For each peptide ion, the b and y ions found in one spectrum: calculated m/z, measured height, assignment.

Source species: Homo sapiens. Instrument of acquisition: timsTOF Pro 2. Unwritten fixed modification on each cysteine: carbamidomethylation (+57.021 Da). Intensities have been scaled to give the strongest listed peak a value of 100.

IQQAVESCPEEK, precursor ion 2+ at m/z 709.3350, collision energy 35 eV
• 370.208:37 b_3
• 441.246:53 b_4
• 502.251:100 y_4
• 540.314:78 b_5
• 662.281:53 y_5
• 749.313:92 y_6
• 878.356:18 y_7
• 977.424:77 y_8
• 1048.462:40 y_9
• 1176.520:42 y_10

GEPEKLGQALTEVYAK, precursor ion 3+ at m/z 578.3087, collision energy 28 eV
• 284.124:15 b_3
• 327.676:100 b_6++
• 381.213:26 y_3
• 412.232:64 y_7++
• 480.282:31 y_4
• 609.324:53 y_5
• 654.346:31 b_6
• 660.880:49 y_12++
• 710.372:98 y_6
• 711.367:12 b_7
• 725.401:58 y_13++
• 773.927:33 y_14++
• 823.456:29 y_7
• 839.426:12 b_8
• 1022.552:49 y_9
• 1023.547:12 b_10
• 1079.573:60 y_10
• 1192.657:13 y_11

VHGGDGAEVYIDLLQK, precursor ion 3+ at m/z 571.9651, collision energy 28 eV
• 388.255:42 y_3
• 466.204:16 b_5
• 501.340:45 y_4
• 523.226:91 b_6
• 549.764:92 b_11++
• 594.263:44 b_7
• 616.366:72 y_5
• 723.306:17 b_8
• 729.451:41 y_6
• 822.374:38 b_9
• 892.514:20 y_7
• 985.437:70 b_10
• 991.582:73 y_8
• 1120.625:100 y_9